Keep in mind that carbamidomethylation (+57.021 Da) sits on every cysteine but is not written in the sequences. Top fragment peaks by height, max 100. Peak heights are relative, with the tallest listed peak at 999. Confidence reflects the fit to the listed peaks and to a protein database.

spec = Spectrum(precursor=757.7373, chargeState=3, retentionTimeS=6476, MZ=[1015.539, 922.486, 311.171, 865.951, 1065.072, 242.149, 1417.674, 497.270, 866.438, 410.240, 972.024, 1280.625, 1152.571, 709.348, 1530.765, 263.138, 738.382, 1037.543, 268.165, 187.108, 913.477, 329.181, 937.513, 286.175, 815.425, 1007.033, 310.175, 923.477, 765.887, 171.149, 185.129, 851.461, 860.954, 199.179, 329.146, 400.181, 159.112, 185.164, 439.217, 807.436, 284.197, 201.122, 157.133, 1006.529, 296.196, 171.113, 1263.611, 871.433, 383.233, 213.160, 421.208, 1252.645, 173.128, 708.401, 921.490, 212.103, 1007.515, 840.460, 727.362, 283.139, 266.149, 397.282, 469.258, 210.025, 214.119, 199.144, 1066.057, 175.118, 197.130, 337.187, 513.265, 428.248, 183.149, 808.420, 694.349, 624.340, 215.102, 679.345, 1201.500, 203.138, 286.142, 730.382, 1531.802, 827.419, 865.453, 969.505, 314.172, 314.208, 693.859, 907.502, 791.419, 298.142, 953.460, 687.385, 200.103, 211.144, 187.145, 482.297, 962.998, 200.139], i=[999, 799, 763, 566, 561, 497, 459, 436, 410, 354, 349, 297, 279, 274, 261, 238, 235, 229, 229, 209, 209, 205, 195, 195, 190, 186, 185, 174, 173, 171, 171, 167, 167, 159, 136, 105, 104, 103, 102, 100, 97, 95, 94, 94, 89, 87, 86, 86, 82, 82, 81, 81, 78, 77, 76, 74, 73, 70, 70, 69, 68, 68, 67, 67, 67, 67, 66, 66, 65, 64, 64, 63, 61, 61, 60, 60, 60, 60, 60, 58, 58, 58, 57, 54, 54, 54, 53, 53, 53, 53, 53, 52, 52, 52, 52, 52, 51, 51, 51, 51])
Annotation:
159.112 → int VS-CO
173.128 → int TV-CO
185.164 → int VL-CO
187.108 → int VS
201.122 → int TV
213.160 → int VL
242.149 → b2+
268.165 → int VSV-H2O
286.175 → int VSV
296.196 → int VLT-H2O
310.175 → y2+
311.171 → b3-H2O+
314.208 → int VLT
329.181 → b3+
410.240 → b4-H2O+
421.208 → y3-H2O+
428.248 → b4+
439.217 → y3+
624.340 → y5+
709.348 → y11++
738.382 → y6+
765.887 → y12++
815.425 → y13++
851.461 → y7+
865.951 → y14++
913.477 → y15-H2O++
922.486 → y15++
972.024 → y16++
1006.529 → y17-H2O++
1007.033 → y17-NH3++
1015.539 → y17++
1037.543 → y8+
1065.072 → y18++
1152.571 → y9+
1263.611 → y10-NH3+
1280.625 → y10+
1417.674 → y11+
1530.765 → y12+
Sequence: [+43.0058]-VVSVLTVLHQDWLNGKEYK 99%
Formula: C104H163N27O30 | Calculated monoisotopic mass: 2270.2059 Da | Share of listed intensity explained: 64% | Precursor neutral mass: 2270.190 Da | Order not shown by the fragments: G15-K16, Y18-K19

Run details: The material is from Homo sapiens. Proteins were cut into peptides with trypsin. Ions fragmented via HCD.